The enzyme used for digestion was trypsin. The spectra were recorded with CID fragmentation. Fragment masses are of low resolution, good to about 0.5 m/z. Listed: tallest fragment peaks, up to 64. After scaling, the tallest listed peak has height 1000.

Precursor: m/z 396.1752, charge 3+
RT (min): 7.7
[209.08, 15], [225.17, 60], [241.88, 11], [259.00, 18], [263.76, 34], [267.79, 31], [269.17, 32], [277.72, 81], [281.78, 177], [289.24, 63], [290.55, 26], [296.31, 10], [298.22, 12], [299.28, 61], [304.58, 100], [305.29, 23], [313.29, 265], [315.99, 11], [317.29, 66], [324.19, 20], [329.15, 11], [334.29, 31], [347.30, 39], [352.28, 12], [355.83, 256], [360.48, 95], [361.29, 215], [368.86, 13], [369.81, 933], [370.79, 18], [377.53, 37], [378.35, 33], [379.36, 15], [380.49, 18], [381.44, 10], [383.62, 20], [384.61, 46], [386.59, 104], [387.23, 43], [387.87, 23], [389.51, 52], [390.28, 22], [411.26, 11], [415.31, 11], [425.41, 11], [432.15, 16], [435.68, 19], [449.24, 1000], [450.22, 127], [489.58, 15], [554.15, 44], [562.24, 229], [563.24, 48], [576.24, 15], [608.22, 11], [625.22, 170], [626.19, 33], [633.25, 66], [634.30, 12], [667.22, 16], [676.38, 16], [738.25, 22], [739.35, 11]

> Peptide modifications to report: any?
Yes, the peptide bears carbamidomethylation on C5 and carbamidomethylation on C8.

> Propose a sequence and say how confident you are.
AHQGC(+57.02)ALC(+57.02)NR
Est. probability: 90%
Lower-ranked matches: none

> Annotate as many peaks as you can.
289.24 [y2 +NR], 449.24 [y3 +C(+57.02)], 225.17 [y3++], 562.24 [y4 +L], 281.78 [y4++], 633.25 [y5 +A], 317.29 [y5++], 554.15 [b5], 277.72 [b5++], 625.22 [b6 +A], 313.29 [b6++], 738.25 [b7 +L], 369.81 [b7++], 304.58 [b6-NH3++ or b6-H2O++], 450.22 [y3 isotope], 563.24 [y4 isotope], 626.19 [b6 isotope], 634.30 [y5 isotope], 739.35 [b7 isotope]

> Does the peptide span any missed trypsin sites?
No, none.

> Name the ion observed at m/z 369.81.
The annotation at m/z 369.81 is b7++, which stands for the first 7 residues (AHQGCAL), charge 2+.